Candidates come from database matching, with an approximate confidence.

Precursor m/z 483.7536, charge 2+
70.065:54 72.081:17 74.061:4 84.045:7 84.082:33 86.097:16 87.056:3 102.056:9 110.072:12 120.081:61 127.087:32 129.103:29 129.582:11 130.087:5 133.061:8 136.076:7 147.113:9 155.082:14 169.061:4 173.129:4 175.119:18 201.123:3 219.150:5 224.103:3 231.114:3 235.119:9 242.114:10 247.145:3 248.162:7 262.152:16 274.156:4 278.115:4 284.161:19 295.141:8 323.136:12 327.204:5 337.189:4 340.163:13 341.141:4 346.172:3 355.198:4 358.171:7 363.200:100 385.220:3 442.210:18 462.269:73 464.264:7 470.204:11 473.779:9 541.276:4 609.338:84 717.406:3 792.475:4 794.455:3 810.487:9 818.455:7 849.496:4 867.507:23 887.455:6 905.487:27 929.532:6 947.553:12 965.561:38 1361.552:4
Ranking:
* EGK(carb)FVTSR (90%)
Molecular formula: C41H67N13O14
Calculated monoisotopic mass: 965.4930 Da
Error: -0.4 ppm
Matched intensity: 45%
Backbone bonds with an ion: 5 of 7
Residues the ladder does not order: E1-K3
Assigned peaks: 363.200 -> y3, 609.338 -> y5, 462.269 -> y4, 120.081 -> imm. F, 175.119 -> y1, 72.081 -> imm. V, 262.152 -> y2, 340.163 -> b3-H2O, 102.056 -> a1, 358.171 -> b3, 84.045 -> imm. E-H2O, 219.150 -> FV-CO internal, 169.061 -> b2-H2O, 173.129 -> VT-CO internal, 74.061 -> imm. T, 247.145 -> FV internal, 201.123 -> VT internal, 346.172 -> y3-NH3

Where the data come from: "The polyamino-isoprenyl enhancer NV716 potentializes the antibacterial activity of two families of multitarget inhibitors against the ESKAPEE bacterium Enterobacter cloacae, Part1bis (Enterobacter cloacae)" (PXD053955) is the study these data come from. Sample origin: Enterobacter cloacae. Sample conditions: strain: ATCC 23355; material: cell lysate; extract: streptavidin enrichment of click-labelled proteins. enzyme=trypsin. Mass spectrometer: Q Exactive Plus. Peaks come from MaxQuant's processed lists, in which most multiply charged fragments are given as 1+.